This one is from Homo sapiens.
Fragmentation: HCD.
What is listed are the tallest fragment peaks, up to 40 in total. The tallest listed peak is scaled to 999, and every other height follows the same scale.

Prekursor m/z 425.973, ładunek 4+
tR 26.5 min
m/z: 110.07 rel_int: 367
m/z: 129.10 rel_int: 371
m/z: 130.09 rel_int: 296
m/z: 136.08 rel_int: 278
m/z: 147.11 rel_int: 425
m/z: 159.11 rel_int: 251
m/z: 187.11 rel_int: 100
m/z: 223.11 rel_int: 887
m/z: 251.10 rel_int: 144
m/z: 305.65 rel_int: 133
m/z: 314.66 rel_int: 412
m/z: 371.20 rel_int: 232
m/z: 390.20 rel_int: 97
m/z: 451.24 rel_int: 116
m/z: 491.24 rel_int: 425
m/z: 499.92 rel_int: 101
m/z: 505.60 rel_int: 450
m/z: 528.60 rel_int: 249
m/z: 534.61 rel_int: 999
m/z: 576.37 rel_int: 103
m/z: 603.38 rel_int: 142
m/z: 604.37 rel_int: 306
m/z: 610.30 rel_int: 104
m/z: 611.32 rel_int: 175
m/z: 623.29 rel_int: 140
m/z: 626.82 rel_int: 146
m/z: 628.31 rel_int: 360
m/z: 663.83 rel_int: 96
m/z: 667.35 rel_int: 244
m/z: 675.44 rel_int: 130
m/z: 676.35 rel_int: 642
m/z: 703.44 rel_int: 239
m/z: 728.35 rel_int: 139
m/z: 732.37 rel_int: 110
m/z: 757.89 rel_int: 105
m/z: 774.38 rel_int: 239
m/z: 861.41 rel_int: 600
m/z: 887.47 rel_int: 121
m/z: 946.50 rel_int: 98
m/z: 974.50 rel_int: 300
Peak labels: 110.07 = immonium H, 129.10 = y(1)-H2O, 130.09 = y(1)-NH3, 136.08 = immonium Y, 147.11 = y(1), 159.11 = a(2), 187.11 = b(2), 223.11 = int SY-CO, 251.10 = int SY, 305.65 = y(5)-H2O^2, 314.66 = y(5)^2, 371.20 = y(6)^2, 390.20 = y(3), 451.24 = y(11)^3, 491.24 = y(4), 505.60 = y(12)^3, 534.61 = y(13)^3, 610.30 = y(5)-H2O, 626.82 = y(10)^2, 628.31 = y(5), 667.35 = y(11)-H2O^2, 676.35 = y(11)^2, 757.89 = y(12)^2
Candidate sequences:
1. VSYVRPEEIHTNEK | almost certain, 99%
Modified residues: none; Backbone bonds with an ion: 9 of 13; From protein: Myotubularin-related protein 12 (MTMR12, Q9C0I1); Location: 21-34; Taxon: Homo sapiens; Precursor neutral mass: 1699.863 Da; Residues the ladder does not order: R5-E8, N12-E13